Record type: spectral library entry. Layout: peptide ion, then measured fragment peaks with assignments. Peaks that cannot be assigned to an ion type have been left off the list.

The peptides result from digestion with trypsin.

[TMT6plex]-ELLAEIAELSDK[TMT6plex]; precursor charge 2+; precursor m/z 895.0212
201.086 5 internal AE
230.169 100 cleaved tag
314.170 10 internal LAE
331.217 26 a1
359.212 80 b1
376.274 82 y1
444.300 15 a2
472.295 84 b2
491.300 12 y2
557.385 11 a3
578.334 31 y3
585.379 56 b3
628.422 5 a4
656.416 41 b4
691.417 21 y4
757.466 11 a5
785.458 69 b5
802.445 4 y5-H2O
820.460 11 y5
870.548 5 a6
891.495 23 y6
898.542 25 b6
969.579 13 b7
1004.583 12 y7
1098.617 9 b8
1133.616 8 y8
1204.657 12 y9
1211.698 6 b9
1430.832 4 y11
Chance of being right: 0.99

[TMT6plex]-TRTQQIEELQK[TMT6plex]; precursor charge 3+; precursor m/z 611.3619
230.170 97 cleaved tag
376.275 100 y1
422.744 42 b5++
487.306 19 y2-NH3
504.333 46 y2
543.808 35 b7++
608.328 50 b8++
617.417 44 y3
699.398 22 b4-NH3
746.459 33 y4
827.456 23 b5-NH3
875.501 29 y5
Chance of being right: 0.99